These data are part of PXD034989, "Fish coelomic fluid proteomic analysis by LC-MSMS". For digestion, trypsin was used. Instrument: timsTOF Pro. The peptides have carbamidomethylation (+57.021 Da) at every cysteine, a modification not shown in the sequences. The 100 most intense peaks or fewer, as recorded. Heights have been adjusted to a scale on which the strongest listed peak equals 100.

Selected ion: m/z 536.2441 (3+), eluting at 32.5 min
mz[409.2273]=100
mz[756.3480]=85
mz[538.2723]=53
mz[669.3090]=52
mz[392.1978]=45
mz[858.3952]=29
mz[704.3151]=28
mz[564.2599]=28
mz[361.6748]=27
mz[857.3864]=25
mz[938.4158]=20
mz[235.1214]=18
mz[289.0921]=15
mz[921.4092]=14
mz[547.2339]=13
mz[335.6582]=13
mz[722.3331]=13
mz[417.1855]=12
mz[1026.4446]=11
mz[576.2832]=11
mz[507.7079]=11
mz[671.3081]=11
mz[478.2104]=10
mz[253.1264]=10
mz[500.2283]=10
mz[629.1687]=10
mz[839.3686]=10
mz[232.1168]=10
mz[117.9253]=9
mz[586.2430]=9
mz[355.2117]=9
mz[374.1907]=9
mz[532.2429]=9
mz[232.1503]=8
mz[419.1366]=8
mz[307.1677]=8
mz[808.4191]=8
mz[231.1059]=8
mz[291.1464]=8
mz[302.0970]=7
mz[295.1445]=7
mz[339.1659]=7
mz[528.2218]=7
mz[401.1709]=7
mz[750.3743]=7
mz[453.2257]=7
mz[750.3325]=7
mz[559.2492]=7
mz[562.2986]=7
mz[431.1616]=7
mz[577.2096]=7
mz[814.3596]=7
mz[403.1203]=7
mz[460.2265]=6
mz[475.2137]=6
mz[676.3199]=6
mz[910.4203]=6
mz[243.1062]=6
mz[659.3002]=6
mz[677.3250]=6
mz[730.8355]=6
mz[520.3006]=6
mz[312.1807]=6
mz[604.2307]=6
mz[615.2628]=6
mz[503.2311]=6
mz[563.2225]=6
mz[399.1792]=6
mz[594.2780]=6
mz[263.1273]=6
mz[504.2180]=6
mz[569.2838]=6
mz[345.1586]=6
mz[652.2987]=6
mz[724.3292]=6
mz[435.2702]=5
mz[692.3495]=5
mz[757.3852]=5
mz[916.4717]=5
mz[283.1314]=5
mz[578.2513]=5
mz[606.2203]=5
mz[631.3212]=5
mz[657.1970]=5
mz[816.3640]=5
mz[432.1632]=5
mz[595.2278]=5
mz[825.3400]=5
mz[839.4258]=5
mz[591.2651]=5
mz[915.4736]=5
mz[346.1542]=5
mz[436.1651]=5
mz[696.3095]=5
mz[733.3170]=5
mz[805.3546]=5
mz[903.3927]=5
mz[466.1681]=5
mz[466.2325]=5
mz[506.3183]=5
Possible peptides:
* KCQFWTSMEPHR	0.99
Modifications: only the fixed ones; Elemental formula: C70H103N21O19S2; Calculated monoisotopic mass: 1605.7181 Da; Precursor mass error: -4.7 ppm; Share of listed intensity explained: 44%; Backbone bonds with an ion: 8 of 11
Ion assignments:
mz,ion
295.1445,y2-17
312.1807,y2
392.1978,y3-17
399.1792,b3-18
409.2273,y3
417.1855,b3
436.1651,int(CQF)
538.2723,y4
547.2339,b4-17
564.2599,b4
652.2987,y5-17
669.3090,y5
733.3170,b5-17
750.3325,b5
756.3480,y6
839.3686,y7-18
857.3864,y7
910.4203,a7
938.4158,b7
1026.4446,y8-17